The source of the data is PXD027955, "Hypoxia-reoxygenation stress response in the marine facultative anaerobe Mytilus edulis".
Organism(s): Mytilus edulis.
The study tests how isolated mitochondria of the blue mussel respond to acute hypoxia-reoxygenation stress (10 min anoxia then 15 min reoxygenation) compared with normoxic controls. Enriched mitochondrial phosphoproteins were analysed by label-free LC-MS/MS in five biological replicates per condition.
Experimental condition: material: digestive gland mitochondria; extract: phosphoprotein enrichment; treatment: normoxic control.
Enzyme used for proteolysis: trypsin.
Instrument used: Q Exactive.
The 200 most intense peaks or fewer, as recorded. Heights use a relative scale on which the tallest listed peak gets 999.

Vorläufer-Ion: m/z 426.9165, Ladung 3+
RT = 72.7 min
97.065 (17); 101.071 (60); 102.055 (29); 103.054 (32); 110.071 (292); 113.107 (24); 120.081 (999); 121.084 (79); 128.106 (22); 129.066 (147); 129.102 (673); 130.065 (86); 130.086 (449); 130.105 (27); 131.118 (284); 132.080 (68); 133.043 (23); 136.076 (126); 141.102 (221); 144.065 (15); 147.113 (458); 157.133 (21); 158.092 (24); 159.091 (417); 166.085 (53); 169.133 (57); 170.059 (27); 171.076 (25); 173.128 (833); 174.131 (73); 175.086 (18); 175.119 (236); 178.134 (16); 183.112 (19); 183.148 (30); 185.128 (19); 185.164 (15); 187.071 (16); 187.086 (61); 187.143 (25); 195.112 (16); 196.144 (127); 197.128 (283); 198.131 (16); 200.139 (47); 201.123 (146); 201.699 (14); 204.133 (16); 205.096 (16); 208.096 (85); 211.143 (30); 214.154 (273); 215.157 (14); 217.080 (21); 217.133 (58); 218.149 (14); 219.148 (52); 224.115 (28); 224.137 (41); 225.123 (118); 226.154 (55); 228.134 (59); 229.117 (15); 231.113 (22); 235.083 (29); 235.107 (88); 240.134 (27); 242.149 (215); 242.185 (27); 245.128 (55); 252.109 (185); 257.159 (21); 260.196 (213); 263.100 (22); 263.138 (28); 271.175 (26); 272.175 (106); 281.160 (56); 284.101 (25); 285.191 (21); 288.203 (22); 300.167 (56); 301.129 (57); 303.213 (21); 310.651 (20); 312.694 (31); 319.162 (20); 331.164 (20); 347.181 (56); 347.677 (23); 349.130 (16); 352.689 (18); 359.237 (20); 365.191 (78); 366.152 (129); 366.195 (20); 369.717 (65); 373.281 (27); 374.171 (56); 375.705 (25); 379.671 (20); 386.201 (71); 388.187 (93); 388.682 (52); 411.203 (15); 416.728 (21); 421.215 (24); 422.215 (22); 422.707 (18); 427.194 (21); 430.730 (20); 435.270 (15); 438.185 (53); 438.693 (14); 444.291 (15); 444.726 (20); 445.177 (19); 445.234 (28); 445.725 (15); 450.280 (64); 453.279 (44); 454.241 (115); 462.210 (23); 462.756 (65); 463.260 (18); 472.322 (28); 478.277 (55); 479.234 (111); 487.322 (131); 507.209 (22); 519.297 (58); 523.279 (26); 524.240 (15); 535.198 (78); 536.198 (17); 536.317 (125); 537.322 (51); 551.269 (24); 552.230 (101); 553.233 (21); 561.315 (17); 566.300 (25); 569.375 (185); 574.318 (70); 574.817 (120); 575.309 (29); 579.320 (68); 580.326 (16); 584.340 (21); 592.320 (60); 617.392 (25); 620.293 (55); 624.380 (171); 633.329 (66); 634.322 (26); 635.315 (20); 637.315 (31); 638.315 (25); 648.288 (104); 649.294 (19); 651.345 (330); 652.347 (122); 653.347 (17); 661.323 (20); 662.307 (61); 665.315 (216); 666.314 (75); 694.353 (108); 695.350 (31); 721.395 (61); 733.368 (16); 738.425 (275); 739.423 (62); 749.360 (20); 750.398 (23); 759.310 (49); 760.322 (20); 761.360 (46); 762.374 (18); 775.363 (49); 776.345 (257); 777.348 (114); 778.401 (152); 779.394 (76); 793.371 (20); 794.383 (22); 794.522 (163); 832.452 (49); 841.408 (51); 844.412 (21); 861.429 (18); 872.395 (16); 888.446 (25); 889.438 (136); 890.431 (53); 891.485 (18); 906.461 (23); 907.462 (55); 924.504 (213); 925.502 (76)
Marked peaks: imm. Q (101.071) | imm. H (110.071) | y1-H2O (129.102) | y1-NH3 (130.086) | y1-H2O M+1 (130.105) | y1 (147.113) | imm. W (159.091) | y3++ (187.143) | a2 (214.154) | a2 M+1 (215.157) | b2-H2O (224.137) | b2-NH3 (225.123) | b2 (242.149) | y2-H2O (242.185) | y2 (260.196) | y5++ (312.694) | HNI internal (365.191) | NHN internal (366.152) | HNI internal M+1 (366.195) | y6++ (369.717) | y3 (373.281) | WNH internal (438.185) | b7-H2O++ (444.726) | y7-NH3++ (454.241) | y7++ (462.756) | y7++ M+1 (463.260) | HNIL internal (478.277) | NHNI internal (479.234) | y4 (487.322) | y8++ (519.297) | IWNH internal (551.269) | WNHN internal (552.230) | WNHN internal M+1 (553.233) | y9-NH3++ (574.817) | y5 (624.380) | y6-NH3 (721.395) | y6 (738.425) | y6 M+1 (739.423) | b7-H2O (888.446) | b7-NH3 (889.438) | b7 (906.461) | y7 (924.504) | y7 M+1 (925.502)
Peptide candidates:
#1 IQIWNHNILK, confident, 99%
Formula: C60H95N17O14
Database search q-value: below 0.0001